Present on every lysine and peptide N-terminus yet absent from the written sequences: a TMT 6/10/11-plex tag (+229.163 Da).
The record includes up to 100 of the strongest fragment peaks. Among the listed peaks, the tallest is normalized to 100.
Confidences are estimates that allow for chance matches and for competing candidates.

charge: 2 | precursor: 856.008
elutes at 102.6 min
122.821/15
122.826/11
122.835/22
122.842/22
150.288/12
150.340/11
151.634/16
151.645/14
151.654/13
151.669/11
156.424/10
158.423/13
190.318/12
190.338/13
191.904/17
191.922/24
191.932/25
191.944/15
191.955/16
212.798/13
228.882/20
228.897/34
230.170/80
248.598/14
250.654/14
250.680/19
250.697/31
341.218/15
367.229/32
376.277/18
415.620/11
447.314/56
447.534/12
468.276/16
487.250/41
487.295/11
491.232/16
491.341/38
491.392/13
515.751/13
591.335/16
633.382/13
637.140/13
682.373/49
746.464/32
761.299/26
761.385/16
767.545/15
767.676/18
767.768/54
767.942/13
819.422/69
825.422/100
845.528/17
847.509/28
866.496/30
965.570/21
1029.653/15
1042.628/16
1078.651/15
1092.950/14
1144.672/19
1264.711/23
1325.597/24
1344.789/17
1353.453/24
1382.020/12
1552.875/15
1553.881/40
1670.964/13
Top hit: HTVDLAVLADAK
How sure: confident, 99%
Competing matches: none in contention
Calculated monoisotopic mass: 1710.0082 Da
Intensity explained: 30%
From protein: Pyruvate oxidase (spxB, A0AAP8LWI6)
Order taken from the database: L5-A6, A9-D10
Matched peaks: 230.170 -> tag ion; 447.314 -> y2; 682.373 -> b4; 746.464 -> y5; 367.229 -> b1; 866.496 -> b6; 847.509 -> p-NH3++; 1264.711 -> b10; 965.570 -> b7; 1144.672 -> y9; 376.277 -> y1; 845.528 -> y6; 1344.789 -> y11; 468.276 -> b2; 1078.651 -> b8; 1029.653 -> y8; 633.382 -> y4

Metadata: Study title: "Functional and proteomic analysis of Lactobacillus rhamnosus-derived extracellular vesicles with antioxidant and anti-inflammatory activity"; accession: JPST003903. Organism: Lacticaseibacillus rhamnosus. Conditions of this sample: strain: BS-Pro-8 (KCTC 15876BP); material: bacterial vesicles (extracellular vesicles and cell-derived vesicles, pooled); method: TMT 6-plex, nano-LC C18, Orbitrap Exploris 480; tmt channels: extracellular vesicles and cell-derived vesicles. Digestion was done with trypsin. MS/MS fragmentation: HCD.